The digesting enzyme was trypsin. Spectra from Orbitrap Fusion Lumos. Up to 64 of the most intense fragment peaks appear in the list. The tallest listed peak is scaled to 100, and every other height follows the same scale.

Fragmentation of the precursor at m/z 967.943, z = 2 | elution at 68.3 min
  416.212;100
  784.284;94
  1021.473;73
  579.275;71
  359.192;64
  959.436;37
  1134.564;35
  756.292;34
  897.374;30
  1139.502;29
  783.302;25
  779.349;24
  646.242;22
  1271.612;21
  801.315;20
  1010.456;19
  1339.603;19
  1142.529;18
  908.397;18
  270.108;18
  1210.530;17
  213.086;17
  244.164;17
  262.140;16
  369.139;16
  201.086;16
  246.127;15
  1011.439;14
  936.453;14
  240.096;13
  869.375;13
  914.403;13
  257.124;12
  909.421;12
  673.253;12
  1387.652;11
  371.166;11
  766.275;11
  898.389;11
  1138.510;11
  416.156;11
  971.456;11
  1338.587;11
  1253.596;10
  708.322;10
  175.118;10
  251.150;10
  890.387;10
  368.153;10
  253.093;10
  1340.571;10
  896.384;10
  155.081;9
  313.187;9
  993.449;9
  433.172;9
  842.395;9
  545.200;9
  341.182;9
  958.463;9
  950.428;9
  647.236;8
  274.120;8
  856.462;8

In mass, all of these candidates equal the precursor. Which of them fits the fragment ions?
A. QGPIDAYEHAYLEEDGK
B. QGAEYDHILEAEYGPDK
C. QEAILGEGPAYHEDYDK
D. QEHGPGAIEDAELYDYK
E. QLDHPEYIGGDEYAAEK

B (QGAEYDHILEAEYGPDK). Compare the matched b and y ions: 1 for A, 13 for B, 1 for C, 0 for D and 0 for E.

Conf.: high, 99%
Ion assignments:
262.140: y2
359.192: y3
416.212: y4
579.275: y5
708.322: y6
779.349: y7
908.397: y8
1021.473: y9
1134.564: y10
1271.612: y11
257.124: b3
801.315: b7
914.403: b8
341.182: y3-H2O
890.387: y8-H2O
240.096: b3-NH3
368.153: b4-H2O
369.139: b4-NH3
646.242: b6-H2O
647.236: b6-NH3
783.302: b7-H2O
784.284: b7-NH3
896.384: b8-H2O
897.374: b8-NH3
1010.456: b9-NH3
1138.510: b10-H2O
1139.502: b10-NH3
1210.530: b11-NH3
1338.587: b12-H2O
959.436: precursor-NH3++
155.081: GP internal
201.086: AE internal
213.086: PD internal
251.150: HI internal
253.093: DH internal
270.108: GPD internal
416.156: YDH internal
433.172: YGPD internal
545.200: EYDH internal